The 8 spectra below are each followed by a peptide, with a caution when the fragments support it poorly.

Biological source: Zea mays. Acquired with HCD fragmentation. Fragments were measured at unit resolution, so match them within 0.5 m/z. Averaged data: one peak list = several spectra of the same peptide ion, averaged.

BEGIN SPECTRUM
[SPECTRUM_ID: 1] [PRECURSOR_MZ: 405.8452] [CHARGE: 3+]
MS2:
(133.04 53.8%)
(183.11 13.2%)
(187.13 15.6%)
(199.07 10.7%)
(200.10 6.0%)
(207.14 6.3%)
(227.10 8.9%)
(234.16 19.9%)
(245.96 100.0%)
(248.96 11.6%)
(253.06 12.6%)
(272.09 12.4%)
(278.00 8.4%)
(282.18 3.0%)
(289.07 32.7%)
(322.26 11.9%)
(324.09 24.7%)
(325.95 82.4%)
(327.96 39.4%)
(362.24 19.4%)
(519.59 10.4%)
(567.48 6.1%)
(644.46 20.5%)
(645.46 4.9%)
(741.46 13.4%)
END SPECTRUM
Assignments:
234.16,y(2)
644.46,y(5)
741.46,y(6)
289.07,b(2)
362.24,y(6)-H2O 2+
272.09,b(2)-NH3
133.04,a(1)
645.46,y(5) iso1
What it could be:
* C[Carbamidomethyl]QADPSHWSK	90%
PTMs: carbamidomethylation on C1
Explained intensity: 32%

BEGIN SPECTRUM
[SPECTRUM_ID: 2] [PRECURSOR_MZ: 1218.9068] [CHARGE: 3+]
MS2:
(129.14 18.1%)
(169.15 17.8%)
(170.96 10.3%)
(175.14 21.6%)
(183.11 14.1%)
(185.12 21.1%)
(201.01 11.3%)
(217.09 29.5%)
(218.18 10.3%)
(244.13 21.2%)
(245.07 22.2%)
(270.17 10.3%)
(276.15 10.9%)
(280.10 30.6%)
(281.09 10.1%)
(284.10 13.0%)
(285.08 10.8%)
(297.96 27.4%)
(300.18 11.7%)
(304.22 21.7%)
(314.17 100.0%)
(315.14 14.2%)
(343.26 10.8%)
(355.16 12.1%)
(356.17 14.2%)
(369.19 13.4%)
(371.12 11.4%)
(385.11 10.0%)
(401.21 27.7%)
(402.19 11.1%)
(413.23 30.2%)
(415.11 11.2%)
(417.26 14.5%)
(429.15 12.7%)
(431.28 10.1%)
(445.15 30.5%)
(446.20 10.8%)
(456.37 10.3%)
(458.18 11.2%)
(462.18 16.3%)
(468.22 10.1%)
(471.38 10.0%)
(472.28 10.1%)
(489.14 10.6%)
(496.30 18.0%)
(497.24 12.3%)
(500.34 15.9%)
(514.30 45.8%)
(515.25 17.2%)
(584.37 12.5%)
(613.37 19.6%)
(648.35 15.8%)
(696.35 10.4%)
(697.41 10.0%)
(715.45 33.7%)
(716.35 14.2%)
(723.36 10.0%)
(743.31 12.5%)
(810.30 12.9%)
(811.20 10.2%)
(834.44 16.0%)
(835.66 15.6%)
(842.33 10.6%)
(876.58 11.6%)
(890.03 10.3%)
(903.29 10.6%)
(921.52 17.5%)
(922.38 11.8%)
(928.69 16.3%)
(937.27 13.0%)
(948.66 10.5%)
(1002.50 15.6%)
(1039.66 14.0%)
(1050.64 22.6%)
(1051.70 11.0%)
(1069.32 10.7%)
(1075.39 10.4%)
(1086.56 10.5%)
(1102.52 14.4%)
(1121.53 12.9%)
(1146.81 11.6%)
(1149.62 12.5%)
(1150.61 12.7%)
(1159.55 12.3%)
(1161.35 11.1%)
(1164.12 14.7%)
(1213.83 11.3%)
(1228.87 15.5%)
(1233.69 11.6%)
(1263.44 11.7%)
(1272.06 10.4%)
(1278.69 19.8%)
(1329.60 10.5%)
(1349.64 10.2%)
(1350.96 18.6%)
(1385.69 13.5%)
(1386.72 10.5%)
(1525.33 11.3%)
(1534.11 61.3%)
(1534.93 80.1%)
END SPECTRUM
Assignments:
175.14,y(1)
304.22,y(2)
648.35,y(5)
834.44,y(6)
921.52,y(7)
1050.64,y(8)
1149.62,y(9)
1278.69,y(10)
1349.64,y(11)
1263.44,y(21) 2+
1534.11,y(26) 2+
1039.66,b(19) 2+
472.28,b(5)-H2O
922.38,y(7) iso1
1051.70,y(8) iso1
What it could be:
* ASPFSVPSLIMEEEGRFEAEVAEVESWWGTER	90%
PTMs: none
Explained intensity: 17%

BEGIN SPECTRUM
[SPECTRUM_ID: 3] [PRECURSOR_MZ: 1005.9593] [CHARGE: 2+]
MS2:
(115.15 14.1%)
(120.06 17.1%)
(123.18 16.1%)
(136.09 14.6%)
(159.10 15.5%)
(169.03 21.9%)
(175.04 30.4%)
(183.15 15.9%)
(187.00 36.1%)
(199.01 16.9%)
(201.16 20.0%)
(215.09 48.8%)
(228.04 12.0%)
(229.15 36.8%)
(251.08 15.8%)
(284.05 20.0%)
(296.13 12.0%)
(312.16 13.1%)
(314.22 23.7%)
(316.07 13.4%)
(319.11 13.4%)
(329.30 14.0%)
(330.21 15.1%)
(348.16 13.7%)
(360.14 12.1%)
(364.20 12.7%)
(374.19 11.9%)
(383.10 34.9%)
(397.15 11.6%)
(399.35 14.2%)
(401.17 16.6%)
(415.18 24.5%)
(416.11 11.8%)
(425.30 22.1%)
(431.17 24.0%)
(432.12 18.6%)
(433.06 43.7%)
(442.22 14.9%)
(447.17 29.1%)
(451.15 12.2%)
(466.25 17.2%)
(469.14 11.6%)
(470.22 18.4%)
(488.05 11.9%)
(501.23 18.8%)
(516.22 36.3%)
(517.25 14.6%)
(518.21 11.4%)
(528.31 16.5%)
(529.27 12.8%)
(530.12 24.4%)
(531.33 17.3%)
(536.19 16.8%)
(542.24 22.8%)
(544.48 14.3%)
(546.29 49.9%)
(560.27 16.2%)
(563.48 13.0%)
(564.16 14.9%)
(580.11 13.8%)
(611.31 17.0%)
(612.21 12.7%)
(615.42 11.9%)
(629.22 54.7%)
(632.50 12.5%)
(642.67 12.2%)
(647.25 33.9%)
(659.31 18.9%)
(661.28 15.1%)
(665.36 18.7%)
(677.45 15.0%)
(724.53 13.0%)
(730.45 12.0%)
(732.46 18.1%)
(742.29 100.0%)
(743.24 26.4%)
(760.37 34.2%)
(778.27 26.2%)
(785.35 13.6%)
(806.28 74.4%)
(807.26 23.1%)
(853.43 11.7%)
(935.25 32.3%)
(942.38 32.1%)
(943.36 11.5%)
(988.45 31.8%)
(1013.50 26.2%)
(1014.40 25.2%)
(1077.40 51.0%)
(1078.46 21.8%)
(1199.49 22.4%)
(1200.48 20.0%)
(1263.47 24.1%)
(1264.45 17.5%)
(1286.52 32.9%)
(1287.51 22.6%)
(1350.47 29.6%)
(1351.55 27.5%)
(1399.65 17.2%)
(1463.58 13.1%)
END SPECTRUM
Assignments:
175.04,y(1)
433.06,y(3)
580.11,y(4)
806.28,y(6)
935.25,y(7)
1077.40,y(9)
1263.47,y(10)
1350.47,y(11)
1463.58,y(12)
732.46,y(12) 2+
215.09,b(2)
314.22,b(3)
401.17,b(4)
661.28,b(6)
296.13,b(3)-H2O
383.10,b(4)-H2O
187.00,a(2)
530.12,b(5)-H2O or y(9)-H2O 2+
120.06,Imm-F
159.10,Imm-W
807.26,y(6) iso1
1078.46,y(9) iso1
1264.45,y(10) iso1
1351.55,y(11) iso1
What it could be:
* DVVSFLSWAAEPEM[Oxidation]EER	99%
PTMs: oxidation on M14
Explained intensity: 30%

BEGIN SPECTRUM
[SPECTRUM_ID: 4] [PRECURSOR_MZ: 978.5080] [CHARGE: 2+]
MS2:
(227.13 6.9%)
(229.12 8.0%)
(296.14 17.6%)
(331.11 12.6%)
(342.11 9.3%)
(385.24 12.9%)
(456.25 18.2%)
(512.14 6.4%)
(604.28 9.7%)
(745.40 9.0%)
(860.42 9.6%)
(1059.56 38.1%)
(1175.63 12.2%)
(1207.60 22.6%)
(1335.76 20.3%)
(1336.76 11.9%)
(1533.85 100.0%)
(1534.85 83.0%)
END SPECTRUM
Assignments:
385.24,y(3)
456.25,y(4)
1059.56,y(9)
1335.76,y(11)
1533.85,y(13)
860.42,y(15)-H2O 2+
604.28,y(10) 2+ or b(6)-NH3
1336.76,y(11) iso1
1534.85,y(13) iso1
What it could be:
* AM[Oxidation]GFPTEFFPVLFAIPR	90%
PTMs: oxidation on M2
Explained intensity: 74%

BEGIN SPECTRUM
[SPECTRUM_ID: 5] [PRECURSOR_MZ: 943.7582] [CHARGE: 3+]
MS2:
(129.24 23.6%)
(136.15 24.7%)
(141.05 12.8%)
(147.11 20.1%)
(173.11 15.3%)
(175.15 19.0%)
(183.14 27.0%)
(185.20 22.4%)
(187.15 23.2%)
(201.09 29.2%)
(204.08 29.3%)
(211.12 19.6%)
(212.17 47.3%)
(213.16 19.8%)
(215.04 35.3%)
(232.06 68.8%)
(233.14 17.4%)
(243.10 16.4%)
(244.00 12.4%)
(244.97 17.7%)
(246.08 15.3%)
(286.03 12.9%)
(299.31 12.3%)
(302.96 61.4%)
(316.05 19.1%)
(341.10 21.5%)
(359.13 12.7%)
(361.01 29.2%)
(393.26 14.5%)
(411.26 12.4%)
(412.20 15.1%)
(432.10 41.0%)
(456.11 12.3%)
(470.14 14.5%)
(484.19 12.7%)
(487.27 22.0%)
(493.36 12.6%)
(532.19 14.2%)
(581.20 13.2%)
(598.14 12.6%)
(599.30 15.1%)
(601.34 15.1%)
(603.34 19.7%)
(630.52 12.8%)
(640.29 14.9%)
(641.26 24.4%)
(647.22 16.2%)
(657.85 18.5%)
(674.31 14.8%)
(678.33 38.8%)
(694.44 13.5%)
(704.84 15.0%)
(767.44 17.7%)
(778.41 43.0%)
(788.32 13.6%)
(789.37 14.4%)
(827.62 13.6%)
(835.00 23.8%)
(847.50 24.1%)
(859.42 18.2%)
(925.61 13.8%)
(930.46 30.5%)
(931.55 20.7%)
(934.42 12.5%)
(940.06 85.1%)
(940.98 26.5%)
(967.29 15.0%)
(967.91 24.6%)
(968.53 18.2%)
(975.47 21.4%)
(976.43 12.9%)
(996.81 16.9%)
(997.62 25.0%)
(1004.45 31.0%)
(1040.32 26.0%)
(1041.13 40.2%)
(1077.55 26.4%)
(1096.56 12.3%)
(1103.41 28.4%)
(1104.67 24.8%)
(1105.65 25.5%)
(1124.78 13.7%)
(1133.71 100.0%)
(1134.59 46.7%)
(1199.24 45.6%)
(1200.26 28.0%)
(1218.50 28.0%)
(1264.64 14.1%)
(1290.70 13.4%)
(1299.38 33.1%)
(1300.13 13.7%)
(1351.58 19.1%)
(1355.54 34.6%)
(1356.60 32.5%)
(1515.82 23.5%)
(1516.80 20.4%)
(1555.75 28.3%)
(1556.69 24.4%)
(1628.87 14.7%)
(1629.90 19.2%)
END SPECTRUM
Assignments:
147.11,y(1)
246.08,y(2)
173.11,y(3) 2+
847.50,y(8)
975.47,y(10)
1103.41,y(11)
1218.50,y(12)
1355.54,y(13)
678.33,y(13) 2+
1555.75,y(15)
778.41,y(15) 2+
835.00,y(16) 2+
940.06,y(18) 2+
997.62,y(19) 2+
1041.13,y(20) 2+
1105.65,y(21) 2+
1133.71,y(22) 2+
1199.24,y(23) 2+
1299.38,y(25) 2+
232.06,b(2)
302.96,b(3)
432.10,b(4)
204.08,a(2)
976.43,y(10) iso1
1356.60,y(13) iso1
1556.69,y(15) iso1
What it could be:
* AC[Carbamidomethyl]AEMGESN[Deamidated]PIISIHDQGAGGNC[Carbamidomethyl]NVVK	99%
PTMs: carbamidomethylation on C2, deamidation on N9 and carbamidomethylation on C23
Explained intensity: 40%

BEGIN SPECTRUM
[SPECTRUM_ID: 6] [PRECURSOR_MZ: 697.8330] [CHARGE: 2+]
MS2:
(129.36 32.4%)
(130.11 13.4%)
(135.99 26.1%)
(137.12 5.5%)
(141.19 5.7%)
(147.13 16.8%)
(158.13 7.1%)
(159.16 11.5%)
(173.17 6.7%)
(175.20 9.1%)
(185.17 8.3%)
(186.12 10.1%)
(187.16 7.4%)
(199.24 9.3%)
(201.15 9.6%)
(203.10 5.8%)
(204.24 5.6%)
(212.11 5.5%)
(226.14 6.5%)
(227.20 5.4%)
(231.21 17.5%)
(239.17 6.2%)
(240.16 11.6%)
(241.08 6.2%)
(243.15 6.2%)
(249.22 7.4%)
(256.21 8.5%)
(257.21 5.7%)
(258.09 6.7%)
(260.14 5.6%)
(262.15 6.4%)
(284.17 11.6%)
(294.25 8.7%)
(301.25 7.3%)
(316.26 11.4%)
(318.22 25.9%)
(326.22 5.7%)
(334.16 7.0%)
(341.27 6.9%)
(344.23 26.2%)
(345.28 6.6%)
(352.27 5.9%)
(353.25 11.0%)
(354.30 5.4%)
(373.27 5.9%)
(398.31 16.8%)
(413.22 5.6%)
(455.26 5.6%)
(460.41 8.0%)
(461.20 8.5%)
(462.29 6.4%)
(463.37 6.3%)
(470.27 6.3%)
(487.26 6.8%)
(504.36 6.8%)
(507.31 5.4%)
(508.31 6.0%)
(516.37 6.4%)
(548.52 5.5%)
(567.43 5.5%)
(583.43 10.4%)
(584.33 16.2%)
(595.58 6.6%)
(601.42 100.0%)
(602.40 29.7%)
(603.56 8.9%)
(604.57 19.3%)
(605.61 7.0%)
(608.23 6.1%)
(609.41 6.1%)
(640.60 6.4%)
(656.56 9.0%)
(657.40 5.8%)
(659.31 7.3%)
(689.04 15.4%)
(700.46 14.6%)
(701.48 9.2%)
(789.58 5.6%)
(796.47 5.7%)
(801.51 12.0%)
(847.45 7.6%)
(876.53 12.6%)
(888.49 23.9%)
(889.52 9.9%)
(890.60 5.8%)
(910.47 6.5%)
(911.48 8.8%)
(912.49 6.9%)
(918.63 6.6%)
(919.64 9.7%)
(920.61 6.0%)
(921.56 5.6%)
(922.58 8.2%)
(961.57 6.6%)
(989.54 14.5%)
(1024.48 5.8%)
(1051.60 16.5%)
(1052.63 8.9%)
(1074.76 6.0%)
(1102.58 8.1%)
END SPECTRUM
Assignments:
147.13,y(1)
204.24,y(2)
318.22,y(3)
504.36,y(4)
601.42,y(5)
700.46,y(6)
801.51,y(7)
888.49,y(8)
1051.60,y(9)
231.21,b(2)
344.23,b(3)
507.31,b(4)
129.36,y(1)-H2O
186.12,y(2)-H2O
301.25,y(3)-NH3
487.26,y(4)-NH3
584.33,y(5)-NH3
326.22,b(3)-H2O
203.10,a(2)
316.26,a(3)
689.04,prec-H2O 2+
159.16,Imm-W
602.40,y(5) iso1
889.52,y(8) iso1
1052.63,y(9) iso1
What it could be:
* DDIYSTVPWNGK	99%
PTMs: none
Explained intensity: 43%

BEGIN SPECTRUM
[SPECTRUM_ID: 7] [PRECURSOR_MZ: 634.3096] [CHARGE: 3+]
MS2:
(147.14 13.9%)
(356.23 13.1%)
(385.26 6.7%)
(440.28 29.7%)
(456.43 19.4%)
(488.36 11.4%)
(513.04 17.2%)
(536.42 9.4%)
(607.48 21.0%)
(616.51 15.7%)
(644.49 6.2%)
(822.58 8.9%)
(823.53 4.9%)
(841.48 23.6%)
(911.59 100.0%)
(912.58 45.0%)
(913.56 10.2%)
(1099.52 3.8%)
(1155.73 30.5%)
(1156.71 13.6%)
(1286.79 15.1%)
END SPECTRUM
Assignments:
147.14,y(1)
385.26,y(7) 2+
911.59,y(9)
456.43,y(9) 2+
513.04,y(10) 2+
1155.73,y(11)
1286.79,y(12)
356.23,b(3)-H2O
912.58,y(9) iso1
1156.71,y(11) iso1
What it could be:
* EQ[Deamidated]DIQMMLAADVHLGTK	65%
* EQDIQ[Deamidated]MMLAADVHLGTK	20%

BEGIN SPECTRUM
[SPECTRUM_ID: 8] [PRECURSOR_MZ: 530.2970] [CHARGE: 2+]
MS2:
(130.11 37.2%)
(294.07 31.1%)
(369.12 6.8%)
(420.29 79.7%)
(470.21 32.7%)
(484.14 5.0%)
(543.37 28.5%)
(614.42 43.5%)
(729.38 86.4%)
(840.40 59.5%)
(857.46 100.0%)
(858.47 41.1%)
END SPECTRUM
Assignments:
543.37,y(5)
614.42,y(6)
857.46,y(8)
130.11,y(1)-NH3
729.38,y(7) or b(7)
858.47,y(8) iso1
What it could be:
* AMQDALVAIK	90%
PTMs: none
Explained intensity: 61%